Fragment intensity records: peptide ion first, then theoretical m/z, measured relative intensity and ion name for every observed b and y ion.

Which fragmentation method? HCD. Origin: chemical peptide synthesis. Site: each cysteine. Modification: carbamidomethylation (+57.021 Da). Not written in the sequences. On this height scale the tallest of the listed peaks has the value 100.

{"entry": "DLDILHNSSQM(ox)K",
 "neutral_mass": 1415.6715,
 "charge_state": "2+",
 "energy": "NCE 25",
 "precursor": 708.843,
 "mz": [147.113, 229.118, 294.148, 344.145, 422.207, 424.190, 457.229, 480.732, 509.239, 537.274, 562.273, 570.313, 594.788, 596.271, 635.790, 651.330, 707.372, 710.314, 821.415, 847.373, 908.447, 960.457, 995.479, 1073.541, 1123.538, 1188.568, 1270.573],
 "y": [11, 19, 22, 100, 5, 18, 68, 18, 10, 49, 3, 24, 51, 17, 6, 42, 26, 41, 10, 63, 6, 33, 3, 4, 9, 5, 7],
 "label": ["y1+", "b2+", "y2+", "b3+", "y3+", "y7++", "b4+", "y8++", "y4+", "y9++", "b10++", "b5+", "y10++", "y5+", "b11++", "y11++", "b6+", "y6+", "b7+", "y7+", "b8+", "y8+", "b9+", "y9+", "b10+", "y10+", "b11+"]}

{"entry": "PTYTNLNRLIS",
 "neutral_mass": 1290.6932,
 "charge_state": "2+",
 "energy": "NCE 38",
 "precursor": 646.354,
 "mz": [106.050, 199.108, 219.134, 362.171, 463.219, 480.749, 488.319, 537.291, 602.362, 715.446, 829.489, 930.537, 1073.574, 1093.600, 1194.648],
 "y": [9, 86, 4, 9, 8, 41, 8, 6, 27, 28, 51, 99, 5, 100, 74],
 "label": ["y1+", "b2+", "y2+", "b3+", "b4+", "b8++", "y4+", "b9++", "y5+", "y6+", "y7+", "y8+", "b9+", "y9+", "y10+"]}

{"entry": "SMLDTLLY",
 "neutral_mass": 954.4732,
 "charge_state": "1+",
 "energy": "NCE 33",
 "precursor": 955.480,
 "mz": [219.080, 295.165, 332.164, 447.191, 548.238, 661.323, 774.407],
 "y": [100, 31, 46, 77, 83, 55, 11],
 "label": ["b2+", "y2+", "b3+", "b4+", "b5+", "b6+", "b7+"]}

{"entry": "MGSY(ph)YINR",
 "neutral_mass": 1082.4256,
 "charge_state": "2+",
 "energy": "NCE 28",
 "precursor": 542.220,
 "mz": [175.119, 189.069, 276.101, 289.162, 402.246, 448.189, 476.700, 519.131, 565.309, 682.194, 808.339, 895.371, 952.392],
 "y": [8, 16, 6, 18, 16, 23, 29, 2, 31, 2, 29, 42, 100],
 "label": ["y1+", "b2+", "b3+", "y2+", "y3+", "y6++", "y7++", "b4+", "y4+", "b5+", "y5+", "y6+", "y7+"]}

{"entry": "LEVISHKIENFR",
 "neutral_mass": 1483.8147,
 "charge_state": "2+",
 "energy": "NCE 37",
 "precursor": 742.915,
 "mz": [175.119, 243.134, 322.187, 342.202, 436.230, 472.259, 515.775, 565.273, 572.317, 621.851, 678.357, 679.377, 686.373, 806.452, 807.472, 943.511, 1030.543, 1143.627, 1242.695],
 "y": [18, 100, 4, 33, 16, 20, 8, 16, 9, 9, 43, 14, 5, 51, 18, 31, 72, 23, 11],
 "label": ["y1+", "b2+", "y2+", "b3+", "y3+", "y7++", "y8++", "y4+", "y9++", "y10++", "y5+", "b6+", "y11++", "y6+", "b7+", "y7+", "y8+", "y9+", "y10+"]}

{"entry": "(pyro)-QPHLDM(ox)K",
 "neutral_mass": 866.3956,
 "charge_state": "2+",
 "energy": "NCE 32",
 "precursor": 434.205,
 "mz": [147.113, 209.092, 287.635, 294.148, 330.163, 346.151, 409.175, 459.235, 522.259, 574.262, 659.318, 721.297],
 "y": [16, 17, 2, 51, 19, 61, 15, 18, 14, 100, 10, 4],
 "label": ["y1+", "b2+", "b5++", "y2+", "y5++", "b3+", "y3+", "b4+", "y4+", "b5+", "y5+", "b6+"]}

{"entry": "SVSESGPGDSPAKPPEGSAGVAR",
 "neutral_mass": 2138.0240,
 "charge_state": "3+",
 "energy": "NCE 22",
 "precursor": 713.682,
 "mz": [187.108, 274.140, 403.182, 470.746, 490.214, 534.793, 547.236, 600.281, 617.337, 618.838, 648.807, 662.354, 719.868, 748.379, 796.905, 816.337, 825.416, 843.432, 868.932, 903.369, 933.453, 940.485, 976.969, 1071.459, 1199.554],
 "y": [31, 8, 7, 46, 7, 7, 5, 2, 3, 13, 1, 17, 5, 3, 57, 3, 52, 4, 56, 4, 15, 19, 100, 4, 5],
 "label": ["b2+", "b3+", "b4+", "y10++", "b5+", "y11++", "b6+", "b13++", "y7+", "y13++", "b14++", "y14++", "y15++", "y16++", "y17++", "b9+", "y18++", "y9+", "y19++", "b10+", "y20++", "y10+", "y21++", "b12+", "b13+"]}

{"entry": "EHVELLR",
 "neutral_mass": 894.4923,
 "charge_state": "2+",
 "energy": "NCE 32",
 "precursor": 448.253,
 "mz": [175.119, 267.109, 288.203, 366.177, 383.732, 401.287, 495.220, 530.330, 608.304, 629.398, 766.457],
 "y": [37, 43, 8, 11, 37, 21, 2, 68, 2, 100, 2],
 "label": ["y1+", "b2+", "y2+", "b3+", "y6++", "y3+", "b4+", "y4+", "b5+", "y5+", "y6+"]}

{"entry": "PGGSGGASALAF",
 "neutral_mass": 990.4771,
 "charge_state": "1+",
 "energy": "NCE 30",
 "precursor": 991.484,
 "mz": [212.103, 299.135, 356.156, 413.178, 484.215, 571.247, 642.284, 755.368, 826.405],
 "y": [16, 36, 17, 31, 98, 48, 98, 100, 61],
 "label": ["b3+", "b4+", "b5+", "b6+", "b7+", "b8+", "b9+", "b10+", "b11+"]}

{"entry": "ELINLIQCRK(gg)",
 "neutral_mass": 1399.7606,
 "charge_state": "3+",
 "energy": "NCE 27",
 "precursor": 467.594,
 "mz": [243.134, 261.156, 353.177, 356.218, 409.719, 417.257, 466.261, 470.261, 523.282, 577.287, 579.824, 583.345, 636.366, 705.346, 818.430, 931.514, 1045.557],
 "y": [21, 5, 11, 2, 29, 5, 19, 11, 24, 36, 8, 12, 4, 100, 36, 9, 3],
 "label": ["b2+", "y1+", "y4++", "b3+", "y5++", "y2+", "y6++", "b4+", "y7++", "y3+", "y8++", "b5+", "y9++", "y4+", "y5+", "y6+", "y7+"]}

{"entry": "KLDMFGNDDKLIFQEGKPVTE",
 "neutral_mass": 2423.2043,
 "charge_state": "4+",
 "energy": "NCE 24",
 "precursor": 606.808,
 "mz": [148.060, 242.186, 249.108, 318.165, 346.675, 357.213, 380.198, 403.697, 444.227, 445.229, 461.210, 488.254, 513.262, 517.761, 555.948, 573.324, 582.771, 598.963, 630.346, 635.322, 639.313, 692.344, 694.893, 695.855, 726.042, 752.406, 759.388, 759.724, 769.390, 806.387, 809.920, 833.419, 866.941, 887.447, 895.452, 897.940, 921.413, 926.451, 990.498, 1034.515, 1036.440],
 "y": [57, 3, 27, 2, 2, 6, 2, 1, 9, 15, 2, 18, 3, 6, 3, 3, 3, 3, 56, 14, 28, 9, 1, 100, 29, 6, 50, 31, 50, 4, 7, 16, 2, 11, 3, 4, 2, 2, 3, 2, 3],
 "label": ["y1+", "b2+", "y2+", "b5++", "b6++", "b3+", "y7++", "b7++", "y8++", "y4+", "b8++", "b4+", "b13+++", "y9++", "b14+++", "y5+", "b10++", "b15+++", "y6+", "b5+", "b11++", "b6+", "y12++", "b12++", "b19+++", "y13++", "y7+", "b20+++", "b13++", "b7+", "y14++", "b14++", "y15++", "y8+", "y16++", "b15++", "b8+", "b16++", "b17++", "y9+", "b9+"]}

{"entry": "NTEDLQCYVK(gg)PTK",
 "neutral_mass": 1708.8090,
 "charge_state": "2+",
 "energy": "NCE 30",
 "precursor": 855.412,
 "mz": [147.113, 216.098, 248.160, 345.140, 345.213, 460.167, 505.260, 573.251, 587.351, 686.420, 701.310, 798.390, 849.483, 1009.514, 1024.404, 1137.572, 1250.656, 1365.683],
 "y": [9, 21, 7, 16, 100, 26, 5, 12, 55, 16, 9, 11, 20, 58, 7, 45, 16, 31],
 "label": ["y1+", "b2+", "y2+", "b3+", "y3+", "b4+", "y7++", "b5+", "y4+", "y5+", "b6+", "y12++", "y6+", "y7+", "b8+", "y8+", "y9+", "y10+"]}